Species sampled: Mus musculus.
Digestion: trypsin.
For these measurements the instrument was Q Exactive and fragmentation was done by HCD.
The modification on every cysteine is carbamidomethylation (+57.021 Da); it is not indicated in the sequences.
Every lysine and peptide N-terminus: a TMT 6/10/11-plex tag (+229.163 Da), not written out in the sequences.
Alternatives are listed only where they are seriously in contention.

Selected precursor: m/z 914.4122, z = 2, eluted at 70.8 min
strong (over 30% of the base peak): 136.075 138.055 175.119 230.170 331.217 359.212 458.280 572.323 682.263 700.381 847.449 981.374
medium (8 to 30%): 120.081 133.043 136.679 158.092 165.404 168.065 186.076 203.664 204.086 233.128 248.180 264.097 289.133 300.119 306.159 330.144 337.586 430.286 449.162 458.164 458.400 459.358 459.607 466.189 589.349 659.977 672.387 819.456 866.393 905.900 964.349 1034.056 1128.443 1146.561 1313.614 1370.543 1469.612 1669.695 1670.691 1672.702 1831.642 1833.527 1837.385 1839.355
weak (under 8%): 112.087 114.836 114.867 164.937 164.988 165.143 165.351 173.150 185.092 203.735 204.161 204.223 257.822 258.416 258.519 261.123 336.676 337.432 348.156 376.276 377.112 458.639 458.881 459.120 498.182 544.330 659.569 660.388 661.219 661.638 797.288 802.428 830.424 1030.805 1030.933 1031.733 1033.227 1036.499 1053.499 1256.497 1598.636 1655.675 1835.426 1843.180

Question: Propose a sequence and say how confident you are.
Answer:
1. EVNQFPSDSECMR - near certain

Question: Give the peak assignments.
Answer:
mz,ion
112.087,immonium R-NH3
120.081,immonium F
133.043,immonium C(cam)
158.092,y1-NH3
175.119,y1
185.092,int PS
230.170,tag ion
289.133,y2-NH3
300.119,int PSD
306.159,y2
331.217,a1
359.212,b1
377.112,int SEC
430.286,a2
449.162,y3-NH3
458.280,b2
466.189,y3
544.330,a3
572.323,b3
672.387,a4
682.263,y5
700.381,b4
797.288,y6
819.456,a5
830.424,b5-NH3
847.449,b5
905.900,precursor-NH3++
964.349,y8-NH3
981.374,y8
1128.443,y9
1146.561,b8
1256.497,y10
1370.543,y11
1469.612,y12

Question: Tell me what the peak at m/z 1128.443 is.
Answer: What appears at m/z 1128.443 is y9, namely the last 9 residues (FPSDSECMR), charge 1+.

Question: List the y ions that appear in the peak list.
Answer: y1, y2, y3, y5, y6, y8, y9, y10, y11 and y12.